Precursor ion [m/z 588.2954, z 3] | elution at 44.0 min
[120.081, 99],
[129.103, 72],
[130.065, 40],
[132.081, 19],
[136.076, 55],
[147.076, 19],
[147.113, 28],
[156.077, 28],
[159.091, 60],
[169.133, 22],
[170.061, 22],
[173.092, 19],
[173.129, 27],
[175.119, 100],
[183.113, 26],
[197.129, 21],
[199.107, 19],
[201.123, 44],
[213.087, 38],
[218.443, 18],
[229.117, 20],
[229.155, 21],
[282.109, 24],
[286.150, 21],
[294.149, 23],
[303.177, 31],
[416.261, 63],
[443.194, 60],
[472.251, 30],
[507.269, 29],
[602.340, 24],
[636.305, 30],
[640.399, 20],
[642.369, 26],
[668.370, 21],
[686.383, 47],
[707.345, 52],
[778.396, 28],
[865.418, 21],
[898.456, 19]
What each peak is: 175.119 (y1 +R), 507.269 (y4 +FNA), 636.305 (y5 +E), 707.345 (y6 +A), 865.418 (y8 +SA), 201.123 (b2 +SI), 472.251 (b4 +RD), 686.383 (b6 +IT), 898.456 (b8 +PD), 183.113 (b2-H2O), 668.370 (b6-H2O), 173.129 (a2), 199.107 (int TP), 213.087 (int PD), 229.117 (int DI), 120.081 (immonium F)
Potential peptides:
- SIRDITPDSAAEFNAR [very strong, 99%]
Modified residues: none
Calculated mass: 1761.8646 Da
Mass error: -0.1 ppm
Cleavages seen: 8 of 15
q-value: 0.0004
Observed mass: 1761.864 Da
Termini: one end was not made by the enzyme
Residues whose order the peaks leave open: S1-I2, R3-D4, I5-T6, P7-D8, S9-A10, F13-A15

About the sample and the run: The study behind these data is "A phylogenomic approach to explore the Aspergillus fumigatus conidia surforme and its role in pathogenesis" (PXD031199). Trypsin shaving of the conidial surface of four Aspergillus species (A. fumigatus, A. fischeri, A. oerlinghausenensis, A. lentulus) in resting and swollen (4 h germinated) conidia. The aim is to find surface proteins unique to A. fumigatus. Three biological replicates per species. Proteolytic enzyme: trypsin. Measured on Q Exactive HF.